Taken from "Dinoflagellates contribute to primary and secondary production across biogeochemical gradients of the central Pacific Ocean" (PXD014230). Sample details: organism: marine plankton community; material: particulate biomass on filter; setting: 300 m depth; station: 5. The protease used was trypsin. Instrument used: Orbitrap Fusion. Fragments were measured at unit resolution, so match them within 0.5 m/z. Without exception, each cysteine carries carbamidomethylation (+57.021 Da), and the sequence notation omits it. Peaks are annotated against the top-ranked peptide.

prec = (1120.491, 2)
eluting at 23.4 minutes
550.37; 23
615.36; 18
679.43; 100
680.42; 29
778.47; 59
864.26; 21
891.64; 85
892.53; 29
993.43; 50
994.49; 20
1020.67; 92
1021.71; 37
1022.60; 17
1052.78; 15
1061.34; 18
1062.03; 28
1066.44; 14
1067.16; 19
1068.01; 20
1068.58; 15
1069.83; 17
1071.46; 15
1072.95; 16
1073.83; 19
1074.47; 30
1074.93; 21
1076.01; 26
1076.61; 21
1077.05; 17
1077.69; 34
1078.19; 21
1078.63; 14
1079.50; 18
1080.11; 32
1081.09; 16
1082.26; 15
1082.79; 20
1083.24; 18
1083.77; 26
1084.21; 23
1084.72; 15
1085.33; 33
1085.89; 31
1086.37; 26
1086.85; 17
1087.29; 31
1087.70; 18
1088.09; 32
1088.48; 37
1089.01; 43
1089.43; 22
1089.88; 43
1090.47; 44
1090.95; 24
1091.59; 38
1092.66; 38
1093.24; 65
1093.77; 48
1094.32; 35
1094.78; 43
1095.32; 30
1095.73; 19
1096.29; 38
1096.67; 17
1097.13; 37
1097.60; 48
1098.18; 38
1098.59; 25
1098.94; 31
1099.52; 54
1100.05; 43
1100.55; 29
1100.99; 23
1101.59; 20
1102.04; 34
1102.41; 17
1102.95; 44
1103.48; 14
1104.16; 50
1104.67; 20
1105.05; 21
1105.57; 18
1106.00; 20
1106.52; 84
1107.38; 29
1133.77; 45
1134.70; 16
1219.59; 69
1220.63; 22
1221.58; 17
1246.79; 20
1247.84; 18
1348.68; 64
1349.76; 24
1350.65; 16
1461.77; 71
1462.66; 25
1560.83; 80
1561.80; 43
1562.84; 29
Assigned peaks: y4 at 550.37, y5 +E at 679.43, y6 +V at 778.47, y7 +L at 891.64, y8 +E at 1020.67, y9 +I at 1133.77, y10 +I at 1246.79, b8 at 994.49, a9 at 1079.50, y5 isotope at 680.42, y7 isotope at 892.53, y8 isotope at 1021.71, y9 isotope at 1134.70, y10 isotope at 1247.84
First choice: CDMVDDEEIIELVEM(ox)EVR, probability 0.70; or CDMVDDEELLELVEM(ox)EVR, probability 0.15
Observed mass: 2238.967 Da